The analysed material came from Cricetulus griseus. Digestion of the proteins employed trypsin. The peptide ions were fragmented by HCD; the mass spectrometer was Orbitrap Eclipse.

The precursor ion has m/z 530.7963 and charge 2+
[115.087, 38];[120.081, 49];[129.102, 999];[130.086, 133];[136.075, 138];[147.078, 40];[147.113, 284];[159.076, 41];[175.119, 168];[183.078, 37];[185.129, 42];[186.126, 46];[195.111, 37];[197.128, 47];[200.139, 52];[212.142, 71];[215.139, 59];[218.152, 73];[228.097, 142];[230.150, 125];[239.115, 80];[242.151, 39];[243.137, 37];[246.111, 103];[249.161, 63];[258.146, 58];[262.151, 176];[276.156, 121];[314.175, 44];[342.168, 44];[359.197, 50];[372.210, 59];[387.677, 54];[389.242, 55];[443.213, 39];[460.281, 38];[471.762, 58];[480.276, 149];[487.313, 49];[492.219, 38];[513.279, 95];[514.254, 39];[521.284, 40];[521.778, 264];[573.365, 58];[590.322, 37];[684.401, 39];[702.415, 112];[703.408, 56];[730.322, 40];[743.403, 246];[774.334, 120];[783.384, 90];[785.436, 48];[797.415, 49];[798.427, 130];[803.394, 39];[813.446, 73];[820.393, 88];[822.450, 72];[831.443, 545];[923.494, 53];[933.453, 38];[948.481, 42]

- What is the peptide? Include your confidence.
  TKEELALEK (confident, 99%)

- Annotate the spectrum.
  y(1)-H2O = 129.10, y(1)-NH3 = 130.09, y(1) = 147.11, b(2)-H2O = 212.14, b(2) = 230.15, y(2)-H2O = 258.15, y(2) = 276.16, internal ELA = 314.18, b(3)-NH3 = 342.17, b(3) = 359.20, y(3)-NH3 = 372.21, y(3) = 389.24, internal EELA = 443.21, y(4) = 460.28, y(8)-NH3++ = 471.76, y(8)++ = 480.28, y(5) = 573.37, y(6)-H2O = 684.40, y(6) = 702.42, b(7) = 785.44, y(7)-H2O = 813.45, y(7) = 831.44

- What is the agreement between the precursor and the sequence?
  The theoretical value, m/z 530.7979, yields a relative error of -3.0 ppm.

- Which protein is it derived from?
  Bromodomain-containing protein 2 (H671_1g3222, A0A061INS9), residues 725 to 733; it is shared, with other genes numbering 2.